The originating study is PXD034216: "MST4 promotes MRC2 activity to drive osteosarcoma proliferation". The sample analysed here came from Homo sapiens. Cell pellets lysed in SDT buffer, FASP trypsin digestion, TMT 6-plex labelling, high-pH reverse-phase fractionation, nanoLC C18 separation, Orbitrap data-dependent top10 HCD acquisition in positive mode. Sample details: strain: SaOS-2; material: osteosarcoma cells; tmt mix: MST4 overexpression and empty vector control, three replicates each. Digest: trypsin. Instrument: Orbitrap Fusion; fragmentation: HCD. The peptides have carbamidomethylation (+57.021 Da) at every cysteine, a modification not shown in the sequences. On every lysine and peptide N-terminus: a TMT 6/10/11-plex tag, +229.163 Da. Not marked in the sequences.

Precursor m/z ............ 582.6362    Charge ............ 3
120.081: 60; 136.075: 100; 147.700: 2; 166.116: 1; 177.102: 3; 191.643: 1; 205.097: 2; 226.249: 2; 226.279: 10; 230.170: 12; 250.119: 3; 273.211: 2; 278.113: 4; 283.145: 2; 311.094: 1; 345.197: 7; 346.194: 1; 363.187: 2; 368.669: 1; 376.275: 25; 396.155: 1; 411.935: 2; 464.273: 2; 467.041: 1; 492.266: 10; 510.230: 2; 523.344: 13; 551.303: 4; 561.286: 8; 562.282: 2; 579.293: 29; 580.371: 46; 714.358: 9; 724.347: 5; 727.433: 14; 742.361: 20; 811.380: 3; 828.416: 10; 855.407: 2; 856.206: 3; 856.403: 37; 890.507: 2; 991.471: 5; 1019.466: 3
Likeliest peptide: DFSYNYFGFK (prob. 0.99)
Molecular formula: C80[13C]8H118N14[15N]2O21
Protein match: Ribonucleoside-diphosphate reductase large subunit (RRM1, P23921)
Location: 140-149
Assignments: 120.081: imm. F; 136.075: imm. Y; 177.102: int FG-CO; 205.097: int FG; 230.170: tag ion; 250.119: int YN-CO; 278.113: int YN; 345.197: b1; 376.275: y1; 464.273: a2; 492.266: b2; 523.344: y2; 551.303: a3; 561.286: b3-H2O; 579.293: b3; 580.371: y3; 724.347: b4-H2O; 727.433: y4; 742.361: b4; 856.403: b5; 991.471: a6; 1019.466: b6